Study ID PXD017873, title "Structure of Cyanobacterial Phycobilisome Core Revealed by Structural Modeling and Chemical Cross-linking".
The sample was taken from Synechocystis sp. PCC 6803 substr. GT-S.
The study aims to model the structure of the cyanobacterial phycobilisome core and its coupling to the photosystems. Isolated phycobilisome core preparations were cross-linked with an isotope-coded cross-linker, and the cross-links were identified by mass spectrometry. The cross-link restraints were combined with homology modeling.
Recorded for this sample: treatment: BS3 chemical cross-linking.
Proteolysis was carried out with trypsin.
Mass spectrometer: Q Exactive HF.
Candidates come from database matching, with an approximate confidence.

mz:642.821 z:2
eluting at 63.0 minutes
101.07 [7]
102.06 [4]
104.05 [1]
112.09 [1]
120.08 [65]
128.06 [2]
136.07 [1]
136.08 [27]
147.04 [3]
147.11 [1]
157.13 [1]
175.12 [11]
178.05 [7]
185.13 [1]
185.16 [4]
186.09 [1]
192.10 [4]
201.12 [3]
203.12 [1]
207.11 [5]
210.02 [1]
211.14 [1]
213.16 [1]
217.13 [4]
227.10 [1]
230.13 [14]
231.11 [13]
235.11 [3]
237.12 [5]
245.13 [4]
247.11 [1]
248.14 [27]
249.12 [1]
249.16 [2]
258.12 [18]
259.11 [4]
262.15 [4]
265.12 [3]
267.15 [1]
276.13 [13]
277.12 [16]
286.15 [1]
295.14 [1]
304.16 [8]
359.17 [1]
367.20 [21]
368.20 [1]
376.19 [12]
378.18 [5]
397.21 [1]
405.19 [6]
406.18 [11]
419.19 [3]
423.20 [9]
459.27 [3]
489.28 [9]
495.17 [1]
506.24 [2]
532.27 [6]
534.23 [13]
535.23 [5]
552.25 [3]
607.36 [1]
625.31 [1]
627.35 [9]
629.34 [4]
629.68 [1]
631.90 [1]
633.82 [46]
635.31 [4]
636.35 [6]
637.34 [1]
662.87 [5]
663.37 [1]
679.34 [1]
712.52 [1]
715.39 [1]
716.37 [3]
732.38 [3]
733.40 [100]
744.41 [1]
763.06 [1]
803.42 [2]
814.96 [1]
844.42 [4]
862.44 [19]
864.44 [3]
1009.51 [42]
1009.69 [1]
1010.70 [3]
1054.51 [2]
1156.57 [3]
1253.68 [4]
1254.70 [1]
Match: QFFEPFINSR
Probability: 0.99
Calculated monoisotopic mass: 1283.6299 Da
Matched intensity: 71%
Cleavages seen: 9 of 9
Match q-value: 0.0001
Protein: Phycobiliprotein ApcE (apcE, Q55544)
Protein positions: 332-341
Protein's organism: Synechocystis sp.
Stretches of unproven order: none
Fragment matches: 175.12: y1 | 262.15: y2 | 376.19: y3 | 489.28: y4 | 636.35: y5 | 733.40: y6 | 367.20: y6(2+) | 862.44: y7 | 1009.51: y8 | 1156.57: y9 | 276.13: b2 | 423.20: b3 | 552.25: b4 | 245.13: y2-NH3 | 359.17: y3-NH3 | 715.39: y6-H2O | 716.37: y6-NH3 | 844.42: y7-H2O | 258.12: b2-H2O | 259.11: b2-NH3 | 405.19: b3-H2O | 406.18: b3-NH3 | 534.23: b4-H2O | 101.07: a1 | 248.14: a2 | 633.82: prec-H2O(2+) | 227.10: int. EP | 249.12: int. FE-CO | 267.15: int. FF-CO | 277.12: int. FE | 295.14: int. FF | 102.06: immonium E | 112.09: immonium R-NH3 | 120.08: immonium F